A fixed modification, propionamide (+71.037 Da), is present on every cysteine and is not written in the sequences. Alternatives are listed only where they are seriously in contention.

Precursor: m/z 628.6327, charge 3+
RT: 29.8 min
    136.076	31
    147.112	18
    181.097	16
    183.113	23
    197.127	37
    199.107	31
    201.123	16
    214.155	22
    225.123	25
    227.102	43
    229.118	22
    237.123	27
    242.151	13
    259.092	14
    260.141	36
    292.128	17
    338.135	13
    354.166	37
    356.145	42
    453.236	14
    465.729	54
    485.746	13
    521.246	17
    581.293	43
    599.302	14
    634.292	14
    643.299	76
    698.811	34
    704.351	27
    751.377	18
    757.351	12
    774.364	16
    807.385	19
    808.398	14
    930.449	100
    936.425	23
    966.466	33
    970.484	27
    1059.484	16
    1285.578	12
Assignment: QLEVEPEEPEGEN(deam)KQK (prob. 0.45); QLEVEPEEPEGENKQ(deam)K (prob. 0.40); none of these (prob. 0.15)
Localization is not certain.
Peak assignments, taking the likeliest candidate: y1 (147.112), y6 (704.351), y8 (930.449), y8^2+ (465.729), y9 (1059.484), y11 (1285.578), y11^2+ (643.299), y13^2+ (757.351), b2 (242.151), b5 (599.302), y9-H2O^2+ (521.246), y11-H2O^2+ (634.292), y12-H2O^2+ (698.811), b2-NH3 (225.123), b3-NH3 (354.166), b4-NH3 (453.236), b5-H2O (581.293), b7-H2O (807.385), b8-H2O (936.425), a2 (214.155), int EP-CO (199.107), int EV-CO (201.123), int EP (227.102), int EV (229.118), int EE (259.092), int EPE-H2O (338.135), int EPE (356.145)

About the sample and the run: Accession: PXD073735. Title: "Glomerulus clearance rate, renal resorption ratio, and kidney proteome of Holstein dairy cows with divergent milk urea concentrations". Sample origin: Bos taurus. Sample details: strain: German Holstein; material: kidney cortex and medulla; medium: total mixed ration, 15% crude protein. Enzyme: trypsin. Acquisition instrument: Q Exactive HF.